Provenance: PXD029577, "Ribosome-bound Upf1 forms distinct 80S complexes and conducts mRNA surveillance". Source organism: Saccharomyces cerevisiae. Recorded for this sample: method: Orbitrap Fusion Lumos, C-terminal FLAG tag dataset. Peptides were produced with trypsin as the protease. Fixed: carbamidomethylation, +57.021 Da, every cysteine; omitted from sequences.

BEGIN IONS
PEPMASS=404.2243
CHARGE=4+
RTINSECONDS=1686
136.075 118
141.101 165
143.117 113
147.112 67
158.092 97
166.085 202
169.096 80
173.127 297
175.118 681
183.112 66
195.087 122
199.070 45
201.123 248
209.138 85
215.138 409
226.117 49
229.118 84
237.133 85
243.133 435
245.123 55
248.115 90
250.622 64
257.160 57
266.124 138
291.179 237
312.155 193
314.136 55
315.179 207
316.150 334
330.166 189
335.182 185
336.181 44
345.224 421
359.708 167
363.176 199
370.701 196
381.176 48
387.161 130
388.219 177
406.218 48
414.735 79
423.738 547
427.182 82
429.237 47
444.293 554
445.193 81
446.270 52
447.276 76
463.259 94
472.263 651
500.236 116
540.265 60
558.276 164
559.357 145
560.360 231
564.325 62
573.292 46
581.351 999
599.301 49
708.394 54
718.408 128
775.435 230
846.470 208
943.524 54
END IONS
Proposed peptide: LESLDIPAGHHVAVR
Confidence: 0.99
Other possibilities: none close
Mass error: -0.3 ppm; Matched intensity: 80%; Bonds covered: 11 of 14; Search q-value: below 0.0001; Protein's organism: Saccharomyces cerevisiae; Precursor neutral mass: 1612.868 Da; Stretches of unproven order: L1-E2, L4-D5, A13-V14
Ions assigned:
175.12 → y1
345.22 → y3
444.29 → y4
581.35 → y5
291.18 → y5^2
718.41 → y6
359.71 → y6^2
775.44 → y7
388.22 → y7^2
846.47 → y8
423.74 → y8^2
943.52 → y9
472.26 → y9^2
315.18 → y9^3
243.13 → b2
330.17 → b3
558.28 → b5
158.09 → y1-NH3
257.16 → y2-NH3
564.33 → y5-NH3
312.16 → b3-H2O
540.27 → b5-H2O
215.14 → a2
141.10 → int(PA-CO)
169.10 → int(PA)
173.13 → int(SL-CO)
183.11 → int(SL-H2O)
195.09 → int(GH)
201.12 → int(SL)
209.14 → int(HV-CO)
226.12 → int(PAG)
229.12 → int(LD)
237.13 → int(HV)
266.12 → int(AGH)
316.15 → int(SLD)
363.18 → int(PAGH)
429.24 → int(SLDI)
445.19 → int(ESLD)
500.24 → int(PAGHH)
599.30 → int(PAGHHV)